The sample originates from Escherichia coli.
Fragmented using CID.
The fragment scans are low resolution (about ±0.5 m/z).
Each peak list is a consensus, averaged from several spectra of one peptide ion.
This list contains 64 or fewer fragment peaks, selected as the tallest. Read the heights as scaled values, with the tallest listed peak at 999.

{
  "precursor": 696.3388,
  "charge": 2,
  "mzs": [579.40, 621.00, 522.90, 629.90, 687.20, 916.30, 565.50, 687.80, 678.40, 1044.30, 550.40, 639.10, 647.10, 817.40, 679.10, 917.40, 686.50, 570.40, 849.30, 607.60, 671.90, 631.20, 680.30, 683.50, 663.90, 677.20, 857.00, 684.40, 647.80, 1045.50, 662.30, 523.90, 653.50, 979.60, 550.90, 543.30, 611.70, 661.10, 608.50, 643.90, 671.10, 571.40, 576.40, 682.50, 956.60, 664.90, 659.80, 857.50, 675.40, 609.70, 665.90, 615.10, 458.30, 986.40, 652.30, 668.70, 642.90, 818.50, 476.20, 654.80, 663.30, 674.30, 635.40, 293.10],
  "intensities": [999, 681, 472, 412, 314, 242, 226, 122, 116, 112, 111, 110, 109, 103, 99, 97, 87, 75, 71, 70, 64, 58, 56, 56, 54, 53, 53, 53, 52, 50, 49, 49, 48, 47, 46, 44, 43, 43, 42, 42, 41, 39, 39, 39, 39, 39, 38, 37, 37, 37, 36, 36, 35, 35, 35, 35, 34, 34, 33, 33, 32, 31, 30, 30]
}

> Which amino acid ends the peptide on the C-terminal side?
Residue: aspartate (D).

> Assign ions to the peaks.
b9++ = 579.40, b8++ = 522.90, b10++ = 629.90, prec-H2O++ = 687.20, b7 = 916.30, b8 = 1044.30, y9++ = 550.40, b6 = 817.40, b7 M+1 = 917.40, y7 = 849.30, b8 M+1 = 1045.50, b5-H2O = 662.30, b4 = 543.30, y8 = 986.40, b6 M+1 = 818.50, y4 = 476.20, b2 = 293.10

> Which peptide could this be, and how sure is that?
  YELHHHVQITD | 99%

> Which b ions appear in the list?
b2, b4, b6, b7, b8, b9 and b10.

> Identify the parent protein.
Chaperone protein ClpB (clpB, P63284), residues 357 to 367.

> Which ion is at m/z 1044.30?
What appears at m/z 1044.30 is b8, namely the first 8 residues (YELHHHVQ), charge 1+.